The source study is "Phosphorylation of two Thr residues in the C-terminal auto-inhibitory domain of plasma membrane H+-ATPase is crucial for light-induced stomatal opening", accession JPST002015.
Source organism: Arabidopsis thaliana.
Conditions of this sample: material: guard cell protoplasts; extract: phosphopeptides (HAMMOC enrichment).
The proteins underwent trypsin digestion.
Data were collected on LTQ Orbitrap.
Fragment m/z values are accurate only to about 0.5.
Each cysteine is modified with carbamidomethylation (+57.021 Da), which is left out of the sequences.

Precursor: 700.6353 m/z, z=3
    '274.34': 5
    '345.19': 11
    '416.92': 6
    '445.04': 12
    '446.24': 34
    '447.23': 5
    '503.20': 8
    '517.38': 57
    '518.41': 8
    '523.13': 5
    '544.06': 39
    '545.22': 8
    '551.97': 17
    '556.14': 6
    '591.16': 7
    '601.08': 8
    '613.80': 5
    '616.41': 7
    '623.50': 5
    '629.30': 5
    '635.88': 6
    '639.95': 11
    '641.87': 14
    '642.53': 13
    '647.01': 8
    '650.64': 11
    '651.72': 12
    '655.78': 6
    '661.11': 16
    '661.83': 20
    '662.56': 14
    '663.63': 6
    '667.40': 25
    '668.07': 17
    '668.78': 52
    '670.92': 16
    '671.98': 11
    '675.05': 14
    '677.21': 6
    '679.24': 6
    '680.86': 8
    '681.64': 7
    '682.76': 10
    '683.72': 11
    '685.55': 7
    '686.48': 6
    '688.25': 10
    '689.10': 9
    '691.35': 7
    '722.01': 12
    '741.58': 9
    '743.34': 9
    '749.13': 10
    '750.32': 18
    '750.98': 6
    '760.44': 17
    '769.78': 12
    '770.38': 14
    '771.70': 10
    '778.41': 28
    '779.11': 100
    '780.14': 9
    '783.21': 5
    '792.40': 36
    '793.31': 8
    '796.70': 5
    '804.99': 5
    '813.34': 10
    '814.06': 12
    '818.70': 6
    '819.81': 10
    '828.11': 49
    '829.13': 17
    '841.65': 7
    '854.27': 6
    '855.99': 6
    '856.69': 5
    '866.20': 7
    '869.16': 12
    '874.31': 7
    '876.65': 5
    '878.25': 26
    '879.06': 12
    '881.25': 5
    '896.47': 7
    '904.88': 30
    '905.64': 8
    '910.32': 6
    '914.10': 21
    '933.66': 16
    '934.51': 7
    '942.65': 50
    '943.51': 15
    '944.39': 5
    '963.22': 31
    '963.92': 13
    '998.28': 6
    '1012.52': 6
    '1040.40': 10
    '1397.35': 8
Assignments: y2 +VR 274.34, y3 +A 345.19, y4 +T 446.24, y5 +A 517.38, y7 +GW 760.44, y9 +GG 874.31, y13^2+ 551.97, y14^2+ +E 616.41, y16^2+ +PN 722.01, y17^2+ +G 750.32, y18^2+ +G 779.11, b4 445.04, b5 +V 544.06, b6 +G 601.08, b10 998.28, b14^2+ 613.80, b15^2+ +G 642.53, b16^2+ +G 670.92, b17 +G 1397.35, b18^2+ +W 792.40, b19^2+ +A 828.11, b20^2+ +T 878.25, b21^2+ +A 914.10, b22^2+ +V 963.22, y7-17 743.34, b16-18^2+ 661.83, b21-18^2+ 904.88, b9 or b20-18^2+ 869.16, y4 isotope 447.23, y5 isotope 518.41, b5 isotope 545.22
Leading candidate: SGGY[Phospho]VGGPNEGGGGGGGWATAVR
Estimated probability: 60%
Alternatives: S[Phospho]GGYVGGPNEGGGGGGGWATAVR 40%
Protein: BTB/POZ domain-containing protein At1g30440 (At1g30440, Q9S9Q9)
Residues: 532-554
Organism: Arabidopsis thaliana